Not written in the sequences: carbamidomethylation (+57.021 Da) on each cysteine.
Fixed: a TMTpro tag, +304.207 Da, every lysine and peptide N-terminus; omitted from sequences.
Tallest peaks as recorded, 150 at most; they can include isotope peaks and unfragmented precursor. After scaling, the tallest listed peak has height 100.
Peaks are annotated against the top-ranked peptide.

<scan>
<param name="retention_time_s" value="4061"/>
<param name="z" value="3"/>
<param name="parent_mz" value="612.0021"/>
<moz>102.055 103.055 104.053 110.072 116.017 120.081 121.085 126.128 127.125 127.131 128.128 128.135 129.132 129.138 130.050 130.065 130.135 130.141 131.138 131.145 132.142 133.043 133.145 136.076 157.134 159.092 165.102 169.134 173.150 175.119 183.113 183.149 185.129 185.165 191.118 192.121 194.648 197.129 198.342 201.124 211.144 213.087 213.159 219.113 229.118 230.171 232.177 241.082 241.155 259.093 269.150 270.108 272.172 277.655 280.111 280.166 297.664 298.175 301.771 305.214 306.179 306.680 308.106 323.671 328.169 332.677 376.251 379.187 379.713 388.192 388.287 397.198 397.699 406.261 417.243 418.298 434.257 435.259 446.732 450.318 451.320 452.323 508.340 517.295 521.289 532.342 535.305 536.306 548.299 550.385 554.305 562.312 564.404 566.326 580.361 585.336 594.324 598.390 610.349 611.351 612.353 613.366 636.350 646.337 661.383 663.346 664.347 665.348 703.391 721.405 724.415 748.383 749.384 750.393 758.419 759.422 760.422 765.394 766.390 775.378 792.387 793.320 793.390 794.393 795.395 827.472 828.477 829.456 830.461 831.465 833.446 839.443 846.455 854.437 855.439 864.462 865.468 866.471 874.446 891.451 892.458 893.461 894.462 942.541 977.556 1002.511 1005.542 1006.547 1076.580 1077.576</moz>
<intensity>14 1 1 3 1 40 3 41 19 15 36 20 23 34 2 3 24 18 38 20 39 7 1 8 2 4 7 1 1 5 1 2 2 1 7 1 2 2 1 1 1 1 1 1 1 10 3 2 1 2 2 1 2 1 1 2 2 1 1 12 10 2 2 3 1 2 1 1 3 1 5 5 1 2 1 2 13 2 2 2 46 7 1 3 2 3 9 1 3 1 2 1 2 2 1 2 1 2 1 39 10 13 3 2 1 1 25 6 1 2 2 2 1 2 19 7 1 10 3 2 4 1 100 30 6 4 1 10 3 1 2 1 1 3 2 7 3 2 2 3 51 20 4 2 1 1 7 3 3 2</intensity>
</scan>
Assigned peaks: 793.390 = b4, 892.458 = b5, 451.320 = y1, 126.128 = reporter ion, 120.081 = imm. F, 132.142 = reporter ion, 131.138 = reporter ion, 128.128 = reporter ion, 129.138 = reporter ion, 794.393 = b4 13C, 664.347 = b3, 130.135 = reporter ion, 129.132 = reporter ion, 128.135 = reporter ion, 131.145 = reporter ion, 893.461 = b5 13C, 758.419 = y3, 127.125 = reporter ion, 130.141 = reporter ion, 127.131 = reporter ion, 102.055 = imm. E, 434.257 = b1, 305.214 = cleaved tag, 829.456 = y4, 765.394 = a4, 306.179 = y2^2, 535.305 = b2, 864.462 = a5, 452.323 = y1 13C, 191.118 = int AF-CO, 1005.542 = b6, 133.043 = imm. C(cam), 759.422 = y3 13C, 665.348 = b3 13C, 795.395 = b4 13C2, 894.462 = b5 13C2, 830.461 = y4 13C, 517.295 = b2-H2O, 865.468 = a5 13C, 636.350 = a3, 1076.580 = b7, 121.085 = imm. F 13C, 1006.547 = b6 13C, 379.713 = y3^2, 775.378 = b4-H2O, 157.134 = int LA-CO, 185.129 = int LA, 874.446 = b5-H2O, 646.337 = b3-H2O, 259.093 = int EE, 942.541 = y5, 866.471 = a5 13C2, 241.082 = int EE-H2O, 1077.576 = b7 13C, 297.664 = y2-NH3^2, 406.261 = a1, 306.680 = y2^2 13C, 435.259 = b1 13C, 308.106 = int FC, 185.165 = int VL-CO, 201.124 = int EV-CO, 760.422 = y3 13C2, 594.324 = y2-NH3, 219.113 = int AF, 831.465 = y4 13C2, 536.306 = b2 13C, 213.159 = int VL, 192.121 = int AF-CO 13C, 133.145 = reporter ion, 280.111 = int FC-CO, 229.118 = int EV
Potential peptides: {"ETEEVLAFCK": 0.99}
Modified residues: only the fixed ones | Elemental formula: C69[13C]14H134N14[15N]4O25S | Calculated monoisotopic mass: 1832.9839 Da | Mass error: +0.3 ppm | Intensity explained: 79% | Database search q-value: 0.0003 | Precursor neutral mass: 1832.984 Da | Order not fixed by the main ion series: none

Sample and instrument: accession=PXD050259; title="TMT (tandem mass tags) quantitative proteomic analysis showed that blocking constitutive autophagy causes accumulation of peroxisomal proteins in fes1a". Taxonomy: Arabidopsis thaliana. The sample: material: seedlings; medium: MS solid medium. The sample was digested using trypsin. Setup: Q Exactive HF, HCD.